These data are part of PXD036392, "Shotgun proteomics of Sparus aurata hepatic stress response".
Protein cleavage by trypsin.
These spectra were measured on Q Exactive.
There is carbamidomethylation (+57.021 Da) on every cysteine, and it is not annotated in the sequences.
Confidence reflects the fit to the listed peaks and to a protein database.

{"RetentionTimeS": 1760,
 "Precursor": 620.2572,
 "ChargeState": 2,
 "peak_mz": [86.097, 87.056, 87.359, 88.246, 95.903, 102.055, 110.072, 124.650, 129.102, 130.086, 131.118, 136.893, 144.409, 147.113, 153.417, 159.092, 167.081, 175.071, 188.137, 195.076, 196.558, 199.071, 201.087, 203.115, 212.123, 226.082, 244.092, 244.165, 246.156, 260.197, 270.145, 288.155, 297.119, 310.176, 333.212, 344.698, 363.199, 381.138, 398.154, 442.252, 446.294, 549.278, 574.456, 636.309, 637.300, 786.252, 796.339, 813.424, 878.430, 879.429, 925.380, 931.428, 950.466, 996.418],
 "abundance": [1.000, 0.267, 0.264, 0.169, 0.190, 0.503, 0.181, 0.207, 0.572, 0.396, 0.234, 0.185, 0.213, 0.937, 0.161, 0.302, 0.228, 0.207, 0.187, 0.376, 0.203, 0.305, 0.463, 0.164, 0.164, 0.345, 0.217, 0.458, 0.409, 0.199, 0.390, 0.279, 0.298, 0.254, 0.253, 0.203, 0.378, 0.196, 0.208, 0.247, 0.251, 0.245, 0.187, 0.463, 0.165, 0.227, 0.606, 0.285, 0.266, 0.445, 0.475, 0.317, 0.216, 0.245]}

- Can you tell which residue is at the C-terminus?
  Arginine [R].

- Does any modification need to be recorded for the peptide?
  No, none.

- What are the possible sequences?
  ENAECSWSTR (high, 99%)

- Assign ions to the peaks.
  87.056 is N immonium; 102.055 is a1; 159.092 is W immonium; 226.082 is b2-H2O; 244.092 is b2; 297.119 is b3-H2O; 363.199 is y3; 549.278 is y4; 636.309 is y5; 796.339 is y6; 925.380 is y7; 996.418 is y8

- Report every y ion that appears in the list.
  y3, y4, y5, y6, y7 and y8.

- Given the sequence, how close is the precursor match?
  The expected m/z is 620.2566, making the error +1.0 ppm.

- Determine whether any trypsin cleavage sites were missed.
  None present.